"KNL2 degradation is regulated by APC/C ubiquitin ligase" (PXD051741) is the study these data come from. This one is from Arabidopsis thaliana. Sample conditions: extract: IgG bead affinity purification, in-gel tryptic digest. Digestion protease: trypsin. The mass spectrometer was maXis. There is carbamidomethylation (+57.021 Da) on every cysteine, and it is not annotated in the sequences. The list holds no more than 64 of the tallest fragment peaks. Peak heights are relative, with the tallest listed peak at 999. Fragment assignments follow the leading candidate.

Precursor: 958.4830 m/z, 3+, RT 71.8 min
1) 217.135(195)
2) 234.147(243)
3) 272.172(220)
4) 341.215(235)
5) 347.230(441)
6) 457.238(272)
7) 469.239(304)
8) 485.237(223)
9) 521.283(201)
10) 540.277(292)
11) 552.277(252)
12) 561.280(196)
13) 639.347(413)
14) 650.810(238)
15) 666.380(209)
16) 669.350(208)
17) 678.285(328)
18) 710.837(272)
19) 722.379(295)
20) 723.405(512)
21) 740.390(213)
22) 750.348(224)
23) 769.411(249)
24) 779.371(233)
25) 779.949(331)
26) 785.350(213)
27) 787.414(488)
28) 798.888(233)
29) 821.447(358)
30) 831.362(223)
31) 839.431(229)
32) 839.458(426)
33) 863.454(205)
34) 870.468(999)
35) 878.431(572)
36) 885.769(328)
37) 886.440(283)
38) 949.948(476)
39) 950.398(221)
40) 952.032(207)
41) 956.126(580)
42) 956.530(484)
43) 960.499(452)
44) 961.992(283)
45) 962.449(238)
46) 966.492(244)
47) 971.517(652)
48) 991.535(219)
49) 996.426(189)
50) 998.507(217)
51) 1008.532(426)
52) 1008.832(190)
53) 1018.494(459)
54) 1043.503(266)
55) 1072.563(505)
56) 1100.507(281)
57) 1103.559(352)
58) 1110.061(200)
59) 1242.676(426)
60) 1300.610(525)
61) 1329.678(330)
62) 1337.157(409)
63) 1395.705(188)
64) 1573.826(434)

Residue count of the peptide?
Residues: 28.

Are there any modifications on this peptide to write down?
Yes. Reportable: oxidation on M13.

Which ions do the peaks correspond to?
234.147,y2 +SK
347.230,y3 +L
666.380,y6 +TAF
723.405,y7 +G
870.468,y8 +F
971.517,y9 +T
1072.563,y10 +T
1242.676,y12 +GL
1573.826,y15 +PFS
787.414,y15 2+
1337.157,y26 2+
469.239,b5
669.350,b7 +TV
740.390,b8 +A
839.458,b9 +V
1300.610,b13
552.277,b6-H2O
722.379,b8-H2O
821.447,b9-H2O
540.277,int(PGNTVA)

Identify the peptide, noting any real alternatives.
SIPGNTVAVQADM[Oxidation]PFSGLTTFGTAFLSK
ID confidence: 0.99
Runners-up: -

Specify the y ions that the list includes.
y2, y3, y6, y7, y8, y9, y10, y12, y15 and y26.

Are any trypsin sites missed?
None present.

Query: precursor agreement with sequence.
The calculated m/z comes out at 958.4845, for an error of -1.6 ppm.

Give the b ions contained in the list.
b5, b7, b8, b9 and b13.